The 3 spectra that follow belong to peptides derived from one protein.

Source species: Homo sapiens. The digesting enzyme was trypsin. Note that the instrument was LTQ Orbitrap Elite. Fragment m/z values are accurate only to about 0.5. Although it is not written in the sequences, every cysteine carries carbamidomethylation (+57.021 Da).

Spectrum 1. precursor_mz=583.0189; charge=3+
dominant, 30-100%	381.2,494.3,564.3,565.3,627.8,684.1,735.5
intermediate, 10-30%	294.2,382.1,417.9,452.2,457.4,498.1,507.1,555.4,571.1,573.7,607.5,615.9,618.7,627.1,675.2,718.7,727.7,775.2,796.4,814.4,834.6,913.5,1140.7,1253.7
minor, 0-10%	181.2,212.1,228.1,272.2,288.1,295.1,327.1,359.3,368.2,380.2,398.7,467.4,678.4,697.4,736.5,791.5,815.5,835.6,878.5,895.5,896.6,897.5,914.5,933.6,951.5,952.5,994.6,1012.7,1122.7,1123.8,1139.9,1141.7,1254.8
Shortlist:
1) LNTEVASVVVQLLSIR[Label:13C(6)], almost certain
Explained peaks:
y3: 381.2
b13²⁺: 684.1
b12²⁺: 627.8
y4: 494.3
y6: 735.5
y5: 607.5
b14²⁺: 727.7
b11²⁺: 571.1
b10²⁺: 507.1
y7: 834.6
b9²⁺: 457.4
y7²⁺: 417.9
y2: 294.2
b9: 913.5
b10-H2O²⁺: 498.1
b15-H2O²⁺: 775.2
b8: 814.4
y3 M+1: 382.1
b12: 1253.7
b8-H2O: 796.4
b11: 1140.7
y8²⁺: 467.4
b9-H2O: 895.5
y6 M+1: 736.5
b11 M+1: 1141.7
b8-H2O²⁺: 398.7
b9 M+1: 914.5
b7-H2O: 697.4
b2: 228.1
b12 M+1: 1254.8
b8 M+1: 815.5
y7 M+1: 835.6
y6²⁺: 368.2
y8: 933.6
b10-H2O: 994.6
y1: 181.2

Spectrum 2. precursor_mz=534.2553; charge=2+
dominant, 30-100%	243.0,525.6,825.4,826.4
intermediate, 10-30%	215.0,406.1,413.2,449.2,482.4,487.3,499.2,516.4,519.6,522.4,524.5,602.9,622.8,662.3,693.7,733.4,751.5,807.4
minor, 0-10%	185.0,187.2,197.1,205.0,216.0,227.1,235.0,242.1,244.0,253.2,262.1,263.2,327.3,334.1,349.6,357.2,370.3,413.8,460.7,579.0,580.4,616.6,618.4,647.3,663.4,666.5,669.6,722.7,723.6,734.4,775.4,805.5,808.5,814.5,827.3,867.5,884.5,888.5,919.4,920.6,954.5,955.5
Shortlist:
1) LEYYENAR[Label:13C(6)15N(4)], almost certain
Explained peaks:
y6: 825.4
p-H2O²⁺: 525.6
y6 M+1: 826.4
b2: 243.0
y5: 662.3
a2: 215.0
y6-H2O: 807.4
y4: 499.2
y6²⁺: 413.2
b3: 406.1
y5 M+1: 663.4
y3: 370.3
y6-H2O M+1: 808.5
y7: 954.5
y1: 185.0

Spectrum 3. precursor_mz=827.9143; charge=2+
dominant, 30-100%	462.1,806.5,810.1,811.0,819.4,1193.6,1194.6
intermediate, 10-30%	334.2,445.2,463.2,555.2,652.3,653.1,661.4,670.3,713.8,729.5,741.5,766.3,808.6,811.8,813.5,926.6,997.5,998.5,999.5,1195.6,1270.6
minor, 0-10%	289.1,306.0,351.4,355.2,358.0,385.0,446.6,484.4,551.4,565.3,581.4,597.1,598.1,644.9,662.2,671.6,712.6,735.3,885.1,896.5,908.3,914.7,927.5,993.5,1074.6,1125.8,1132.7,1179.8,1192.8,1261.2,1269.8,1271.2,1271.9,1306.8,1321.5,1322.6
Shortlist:
1) WFQPVANAADAEAVR[Label:13C(6)15N(4)], almost certain
Explained peaks:
y12: 1193.6
b3: 462.1
y6-H2O or y13-H2O²⁺: 652.3
y9: 926.6
y7: 741.5
y10: 997.5
b2: 334.2
y5: 555.2
y6: 670.3
b6: 729.5
y13²⁺: 661.4
b3 M+1: 463.2
b3-NH3: 445.2
y14²⁺: 735.3
a2: 306.0
y9 M+1: 927.5
y4: 484.4
b8-H2O: 896.5
b8: 914.7
y3: 355.2
y9-H2O: 908.3

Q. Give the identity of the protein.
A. Insulin receptor substrate 4 (IRS4, O14654).

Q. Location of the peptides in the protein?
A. LEYYENAR (109-116), LNTEVASVVVQLLSIR (268-283), WFQPVANAADAEAVR (1162-1176).

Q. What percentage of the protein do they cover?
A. Of the 1257 residues in the protein, the peptides cover 39, or 3%.